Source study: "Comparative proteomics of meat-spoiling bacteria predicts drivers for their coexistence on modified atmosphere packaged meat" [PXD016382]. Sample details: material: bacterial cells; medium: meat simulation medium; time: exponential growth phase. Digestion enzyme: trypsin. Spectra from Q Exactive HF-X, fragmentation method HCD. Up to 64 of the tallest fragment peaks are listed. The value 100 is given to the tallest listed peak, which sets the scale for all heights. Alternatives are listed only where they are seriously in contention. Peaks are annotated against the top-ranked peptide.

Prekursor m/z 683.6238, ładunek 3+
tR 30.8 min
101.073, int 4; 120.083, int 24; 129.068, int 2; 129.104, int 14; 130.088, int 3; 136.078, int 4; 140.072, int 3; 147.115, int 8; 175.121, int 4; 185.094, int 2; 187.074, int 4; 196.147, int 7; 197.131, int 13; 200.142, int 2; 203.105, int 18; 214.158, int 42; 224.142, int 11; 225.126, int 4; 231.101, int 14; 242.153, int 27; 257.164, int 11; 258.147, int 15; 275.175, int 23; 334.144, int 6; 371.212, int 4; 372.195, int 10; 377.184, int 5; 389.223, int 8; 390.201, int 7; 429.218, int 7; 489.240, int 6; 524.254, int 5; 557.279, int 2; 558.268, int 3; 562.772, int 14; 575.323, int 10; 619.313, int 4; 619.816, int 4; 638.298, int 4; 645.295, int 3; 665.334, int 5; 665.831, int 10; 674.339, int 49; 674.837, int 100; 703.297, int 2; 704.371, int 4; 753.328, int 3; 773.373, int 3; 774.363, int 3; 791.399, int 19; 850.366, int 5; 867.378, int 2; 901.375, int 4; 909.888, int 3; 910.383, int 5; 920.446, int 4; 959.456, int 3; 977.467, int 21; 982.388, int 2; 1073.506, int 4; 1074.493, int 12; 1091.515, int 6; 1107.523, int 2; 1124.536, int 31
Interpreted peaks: F immonium (120.08) | a_2 (203.11) | b_2 (231.10) | y_15^2 M+1 (910.38) | y_4 (524.25) | y_3 (377.18) | Y immonium (136.08) | y_1 (175.12) | y_15-NH3^2 (901.38) | y_5 (638.30) | y_15^2 (909.89) | y_7 (867.38)
Match: TEEEAKSEYDDNNFSDR
Posterior probability: 0.90
Backbone bonds with an ion: 6 of 16; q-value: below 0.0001; Protein: ATP-dependent zinc metalloprotease FtsH (ftsH, A0A4R9CGJ7); Residues: 706-722; Species: Carnobacterium divergens; Residues the ladder does not order: T1-E2, E3-D10, D11-N12, S15-D16
Probable co-eluting peptide: QLFGESEGKDQK, 2+, precursor 683.34. Ions: y_1 (147.12) | b_2 (242.15) | y_2 (275.18) | b_3 (389.22) | y_3 (390.20) | y_5 (575.32) | y_6 (704.37) | y_7 (791.40) | y_8 (920.45) | y_9 (977.47) | b_10 (1091.52) | y_10 (1124.54)